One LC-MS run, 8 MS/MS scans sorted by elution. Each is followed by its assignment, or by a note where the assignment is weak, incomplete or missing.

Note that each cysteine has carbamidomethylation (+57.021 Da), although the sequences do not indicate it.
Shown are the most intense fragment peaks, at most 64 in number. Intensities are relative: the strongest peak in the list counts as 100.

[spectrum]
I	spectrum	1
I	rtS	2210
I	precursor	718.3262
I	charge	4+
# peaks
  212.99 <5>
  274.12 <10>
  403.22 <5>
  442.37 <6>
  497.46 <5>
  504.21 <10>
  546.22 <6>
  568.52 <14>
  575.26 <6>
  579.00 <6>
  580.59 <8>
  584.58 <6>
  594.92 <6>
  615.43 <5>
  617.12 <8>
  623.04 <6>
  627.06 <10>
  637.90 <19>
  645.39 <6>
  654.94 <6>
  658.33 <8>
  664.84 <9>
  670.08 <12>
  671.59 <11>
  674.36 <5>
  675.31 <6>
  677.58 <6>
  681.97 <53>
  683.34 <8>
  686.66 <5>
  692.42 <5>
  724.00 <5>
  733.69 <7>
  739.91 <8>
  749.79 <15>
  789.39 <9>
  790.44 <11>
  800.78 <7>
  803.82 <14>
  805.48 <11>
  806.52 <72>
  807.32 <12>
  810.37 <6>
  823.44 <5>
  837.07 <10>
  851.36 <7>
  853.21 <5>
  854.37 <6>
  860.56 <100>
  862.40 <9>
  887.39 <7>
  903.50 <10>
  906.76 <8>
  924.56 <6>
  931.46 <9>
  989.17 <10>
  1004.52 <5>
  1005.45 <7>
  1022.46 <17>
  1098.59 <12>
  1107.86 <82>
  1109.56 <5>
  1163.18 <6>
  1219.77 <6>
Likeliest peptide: unknown

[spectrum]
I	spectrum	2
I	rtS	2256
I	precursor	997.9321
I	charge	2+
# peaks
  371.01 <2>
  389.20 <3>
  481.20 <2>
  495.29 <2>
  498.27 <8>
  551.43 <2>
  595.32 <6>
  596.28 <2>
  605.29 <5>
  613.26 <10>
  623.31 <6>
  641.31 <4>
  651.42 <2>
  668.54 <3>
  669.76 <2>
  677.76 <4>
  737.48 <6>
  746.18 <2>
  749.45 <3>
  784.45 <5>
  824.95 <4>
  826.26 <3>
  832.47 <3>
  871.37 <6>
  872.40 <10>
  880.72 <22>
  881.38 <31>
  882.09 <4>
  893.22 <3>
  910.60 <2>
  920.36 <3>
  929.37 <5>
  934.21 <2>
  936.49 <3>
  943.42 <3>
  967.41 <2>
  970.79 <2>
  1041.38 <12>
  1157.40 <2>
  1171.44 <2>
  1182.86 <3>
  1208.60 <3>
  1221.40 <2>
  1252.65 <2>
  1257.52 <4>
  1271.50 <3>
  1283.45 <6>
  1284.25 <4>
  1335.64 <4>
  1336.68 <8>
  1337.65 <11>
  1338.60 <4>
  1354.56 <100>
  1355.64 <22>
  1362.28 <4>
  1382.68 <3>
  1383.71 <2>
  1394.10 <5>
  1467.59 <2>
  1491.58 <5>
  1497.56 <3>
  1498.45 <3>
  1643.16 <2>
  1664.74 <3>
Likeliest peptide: FSPATHPSEGLEEN[Deamidated]YCR, probability 0.90
Chemical formula: C85H123N23O31S; Species: Homo sapiens; Residues whose order the peaks leave open: F1-S2, A4-T5, S8-E9, G10-L11, Y15-R17
What each peak is:
ion	m/z
y3-NH3	481.20
y3	498.27
y4-H2O	595.32
y4	613.26
b6-H2O	623.31
b6	641.31
y11 2+	677.76
y14 2+	832.47
y6	871.37
y15 2+	880.72
b9-H2O	936.49
y7-NH3	967.41
y8	1041.38
y10	1257.52
y11-NH3	1337.65
y11-NH3 13C	1338.60
y11	1354.56
y11 13C	1355.64
b13	1382.68
b13 13C	1383.71
y12	1491.58
b14	1497.56

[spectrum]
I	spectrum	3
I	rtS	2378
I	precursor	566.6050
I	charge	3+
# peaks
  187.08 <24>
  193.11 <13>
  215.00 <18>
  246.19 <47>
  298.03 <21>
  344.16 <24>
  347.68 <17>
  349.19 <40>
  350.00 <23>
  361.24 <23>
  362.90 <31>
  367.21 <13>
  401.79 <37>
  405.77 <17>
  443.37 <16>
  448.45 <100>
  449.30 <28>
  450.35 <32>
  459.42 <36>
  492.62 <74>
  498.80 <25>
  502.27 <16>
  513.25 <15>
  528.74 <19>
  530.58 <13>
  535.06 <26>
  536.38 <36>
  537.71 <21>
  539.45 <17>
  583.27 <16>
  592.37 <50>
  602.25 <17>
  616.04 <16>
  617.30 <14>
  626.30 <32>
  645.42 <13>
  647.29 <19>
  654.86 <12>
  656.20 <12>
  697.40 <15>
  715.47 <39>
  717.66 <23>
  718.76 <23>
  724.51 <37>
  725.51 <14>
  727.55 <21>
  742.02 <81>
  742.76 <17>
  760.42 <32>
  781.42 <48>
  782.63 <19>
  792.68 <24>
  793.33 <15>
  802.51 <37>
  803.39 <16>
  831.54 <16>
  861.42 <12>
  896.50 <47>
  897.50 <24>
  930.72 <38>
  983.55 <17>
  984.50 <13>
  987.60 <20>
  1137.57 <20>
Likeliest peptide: CTKPDLSN[Deamidated]GYISDVK, probability 0.98
Chemical formula: C72H116N18O27S; Species: Homo sapiens; Residues whose order the peaks leave open: C1-K3, P4-D5, V14-K15
What each peak is:
ion	m/z
y2	246.19
y3	361.24
y6 2+	362.90
b7 2+	401.79
y4	448.45
y4 13C	449.30
b8-H2O 2+	450.35
b8 2+	459.42
y9 2+	492.62
b5	602.25
y12 2+	654.86
b6-H2O	697.40
b6	715.47
y6	724.51
y6 13C	725.51
y7	781.42
b7	802.51
b7 13C	803.39
y8	896.50
y8 13C	897.50
y9	983.55
y9 13C	984.50
b10	1137.57

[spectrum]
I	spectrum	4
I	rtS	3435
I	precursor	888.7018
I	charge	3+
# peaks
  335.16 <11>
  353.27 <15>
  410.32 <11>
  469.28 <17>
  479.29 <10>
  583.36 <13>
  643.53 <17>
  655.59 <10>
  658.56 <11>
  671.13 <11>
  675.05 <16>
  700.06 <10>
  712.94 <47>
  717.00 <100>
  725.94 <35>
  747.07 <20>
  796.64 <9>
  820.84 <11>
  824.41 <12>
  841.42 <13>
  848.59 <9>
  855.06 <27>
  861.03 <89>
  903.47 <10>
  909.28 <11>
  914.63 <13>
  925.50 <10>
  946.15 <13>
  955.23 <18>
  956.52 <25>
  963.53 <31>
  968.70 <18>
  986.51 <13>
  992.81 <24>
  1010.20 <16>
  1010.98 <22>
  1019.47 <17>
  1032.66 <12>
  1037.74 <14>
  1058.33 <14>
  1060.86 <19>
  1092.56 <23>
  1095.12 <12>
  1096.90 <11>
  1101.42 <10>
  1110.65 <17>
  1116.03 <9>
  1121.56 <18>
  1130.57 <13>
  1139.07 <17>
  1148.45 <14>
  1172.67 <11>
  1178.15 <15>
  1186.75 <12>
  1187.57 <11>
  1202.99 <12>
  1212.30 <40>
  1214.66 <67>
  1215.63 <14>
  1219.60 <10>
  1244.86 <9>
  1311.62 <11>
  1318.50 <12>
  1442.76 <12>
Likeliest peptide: AGEQQLSEPEDMEM[Oxidation]EAGDTDDPPR as its M+1 isotope, probability 0.35
What each peak is:
ion	m/z
b12 2+	658.56
y12 2+	675.05
b14 2+	796.64
b15 2+	861.03
y11	1219.60
b23 2+	1244.86

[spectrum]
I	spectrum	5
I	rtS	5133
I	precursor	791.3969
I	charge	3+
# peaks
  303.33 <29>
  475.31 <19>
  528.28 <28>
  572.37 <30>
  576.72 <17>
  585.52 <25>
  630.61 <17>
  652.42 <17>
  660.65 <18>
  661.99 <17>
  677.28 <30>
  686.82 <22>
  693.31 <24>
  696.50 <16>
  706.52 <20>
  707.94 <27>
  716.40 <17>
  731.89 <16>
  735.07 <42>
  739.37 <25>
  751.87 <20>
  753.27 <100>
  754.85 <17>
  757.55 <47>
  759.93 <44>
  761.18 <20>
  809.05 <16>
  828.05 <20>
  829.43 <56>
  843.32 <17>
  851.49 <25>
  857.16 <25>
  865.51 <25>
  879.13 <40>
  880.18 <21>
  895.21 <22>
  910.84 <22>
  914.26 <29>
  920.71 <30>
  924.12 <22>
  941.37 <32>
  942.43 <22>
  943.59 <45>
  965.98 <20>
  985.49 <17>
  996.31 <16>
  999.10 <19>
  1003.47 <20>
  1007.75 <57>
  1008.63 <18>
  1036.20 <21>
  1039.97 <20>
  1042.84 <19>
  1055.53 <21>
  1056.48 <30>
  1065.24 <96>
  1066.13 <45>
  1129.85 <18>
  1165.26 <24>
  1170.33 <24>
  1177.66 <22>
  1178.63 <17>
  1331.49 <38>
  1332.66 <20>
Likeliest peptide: DKDQEVLLQTFLDD[Dehydrated]ASPGDKR, probability 0.40; or DKDQEVLLQTFLD[Dehydrated]DASPGDKR, probability 0.35; or DKDQEVLLQTFLDDAS[Dehydrated]PGDKR, probability 0.10
The site of the modification is ambiguous.
Species: Homo sapiens
What each peak is, assuming the first:
ion	m/z
y2	303.33
y4	475.31
y10 2+	528.28
y5	572.37
y12 2+	652.42
y20 3+	753.27
y15 2+	829.43
y16 2+	879.13
b8	941.37
y17 2+	943.59
y18 2+	1007.75
y10	1055.53
y19 2+	1065.24

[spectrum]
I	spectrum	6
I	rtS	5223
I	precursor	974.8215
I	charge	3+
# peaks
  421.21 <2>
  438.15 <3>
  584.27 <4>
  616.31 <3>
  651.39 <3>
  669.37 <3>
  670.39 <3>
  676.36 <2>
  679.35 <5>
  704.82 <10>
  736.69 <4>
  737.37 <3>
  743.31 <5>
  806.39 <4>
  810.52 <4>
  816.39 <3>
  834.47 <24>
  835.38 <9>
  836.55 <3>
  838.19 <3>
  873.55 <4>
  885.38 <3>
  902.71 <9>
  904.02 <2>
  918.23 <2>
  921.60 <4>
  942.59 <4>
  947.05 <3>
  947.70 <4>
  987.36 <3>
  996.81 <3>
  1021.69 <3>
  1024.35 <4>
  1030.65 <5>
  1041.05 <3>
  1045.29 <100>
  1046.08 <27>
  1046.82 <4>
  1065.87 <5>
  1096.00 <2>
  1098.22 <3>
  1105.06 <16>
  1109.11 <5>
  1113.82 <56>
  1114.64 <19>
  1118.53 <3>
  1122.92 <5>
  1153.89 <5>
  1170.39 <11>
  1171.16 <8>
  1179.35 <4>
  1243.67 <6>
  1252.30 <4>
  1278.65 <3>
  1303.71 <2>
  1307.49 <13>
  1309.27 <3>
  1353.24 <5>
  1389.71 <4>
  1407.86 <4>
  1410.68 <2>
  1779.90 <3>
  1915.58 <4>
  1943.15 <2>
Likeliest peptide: AFSDYIHPVCLPDRETAASLLQAGYK, probability 0.99
Chemical formula: C131H200N34O40S; Species: Homo sapiens; Peptide ends: one end was not made by the enzyme; Residues whose order the peaks leave open: A1-S3, D4-Y5, C10-L11, P12-D13, R14-T16, A17-L21, Y25-K26
What each peak is:
ion	m/z
y4	438.15
b5	584.27
y13 2+	704.82
y15 2+	810.52
b7-H2O	816.39
b7	834.47
b7 13C	835.38
y17 2+	947.05
y18 2+	996.81
y10	1021.69
b9	1030.65
y19 2+	1045.29
y20-H2O 2+ or y20-NH3 2+	1105.06
y20 2+	1113.82
y21 2+ or b21-H2O 2+	1170.39
b21 2+	1179.35
b23 2+	1278.65
b11	1303.71
b24 2+	1307.49
y23 2+	1309.27
y13	1407.86

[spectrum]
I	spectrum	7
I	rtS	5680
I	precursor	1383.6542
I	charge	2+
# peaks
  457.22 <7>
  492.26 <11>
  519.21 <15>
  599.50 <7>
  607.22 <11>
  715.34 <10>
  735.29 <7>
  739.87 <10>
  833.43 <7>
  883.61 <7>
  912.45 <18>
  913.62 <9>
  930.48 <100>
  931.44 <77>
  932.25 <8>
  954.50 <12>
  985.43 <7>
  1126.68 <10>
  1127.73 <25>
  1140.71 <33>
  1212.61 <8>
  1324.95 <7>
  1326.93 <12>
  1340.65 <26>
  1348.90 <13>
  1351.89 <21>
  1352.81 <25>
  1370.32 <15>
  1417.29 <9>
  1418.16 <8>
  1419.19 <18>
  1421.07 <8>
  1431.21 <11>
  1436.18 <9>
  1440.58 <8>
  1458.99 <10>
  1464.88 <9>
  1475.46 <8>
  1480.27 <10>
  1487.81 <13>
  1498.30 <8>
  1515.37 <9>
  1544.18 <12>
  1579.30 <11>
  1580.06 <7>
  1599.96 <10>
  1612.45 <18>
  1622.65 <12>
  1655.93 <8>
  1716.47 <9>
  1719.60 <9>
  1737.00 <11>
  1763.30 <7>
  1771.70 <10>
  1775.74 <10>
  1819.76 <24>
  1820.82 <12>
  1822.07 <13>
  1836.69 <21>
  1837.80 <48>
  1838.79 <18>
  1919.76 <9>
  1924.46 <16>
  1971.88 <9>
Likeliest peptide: EVDLPEIEADSGCPQPVPPEN[Deamidated]GFIR, probability 0.85
Chemical formula: C120H184N30O43S; Species: Homo sapiens; Residues whose order the peaks leave open: E1-L4, P5-D10, S11-C13, P14-Q15, P16-V17, P19-E20, G22-R25
What each peak is:
ion	m/z
b4	457.22
y4	492.26
y5	607.22
y7	833.43
y8-H2O or y17-H2O 2+	912.45
y8	930.48
y10	1126.68
y12	1351.89
b15-H2O	1622.65
y15	1655.93
b17-NH3	1819.76
b17-NH3 13C	1820.82
b17	1836.69

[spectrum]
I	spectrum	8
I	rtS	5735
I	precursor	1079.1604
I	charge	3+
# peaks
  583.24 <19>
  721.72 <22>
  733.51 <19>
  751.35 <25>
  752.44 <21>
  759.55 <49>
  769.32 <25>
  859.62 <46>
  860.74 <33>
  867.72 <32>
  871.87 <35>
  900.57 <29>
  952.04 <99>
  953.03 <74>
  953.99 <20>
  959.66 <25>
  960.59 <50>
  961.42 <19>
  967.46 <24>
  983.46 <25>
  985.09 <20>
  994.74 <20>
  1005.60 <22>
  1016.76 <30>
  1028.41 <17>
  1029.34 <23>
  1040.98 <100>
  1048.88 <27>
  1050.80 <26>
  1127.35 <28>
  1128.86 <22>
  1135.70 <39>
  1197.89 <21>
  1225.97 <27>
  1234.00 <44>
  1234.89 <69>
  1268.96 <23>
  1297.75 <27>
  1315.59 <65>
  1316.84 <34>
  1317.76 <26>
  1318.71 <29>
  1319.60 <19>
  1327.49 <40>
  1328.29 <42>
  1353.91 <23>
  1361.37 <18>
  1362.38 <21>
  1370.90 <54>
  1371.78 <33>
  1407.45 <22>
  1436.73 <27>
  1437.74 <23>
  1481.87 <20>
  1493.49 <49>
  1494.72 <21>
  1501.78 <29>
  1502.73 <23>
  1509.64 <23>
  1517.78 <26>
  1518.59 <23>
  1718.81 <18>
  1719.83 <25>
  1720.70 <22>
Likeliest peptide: unassigned

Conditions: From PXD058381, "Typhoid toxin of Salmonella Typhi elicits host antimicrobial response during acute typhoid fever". Sample species: Homo sapiens. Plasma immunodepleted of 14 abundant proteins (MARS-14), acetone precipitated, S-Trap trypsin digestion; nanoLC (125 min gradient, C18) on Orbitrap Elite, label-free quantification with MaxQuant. Sample conditions: material: blood plasma, immunodepleted of 14 abundant proteins. Cleaved with trypsin. Instrument used: LTQ Orbitrap Elite. Fragmentation used: CID. Low-resolution MS/MS; allow 0.5 m/z on fragment masses.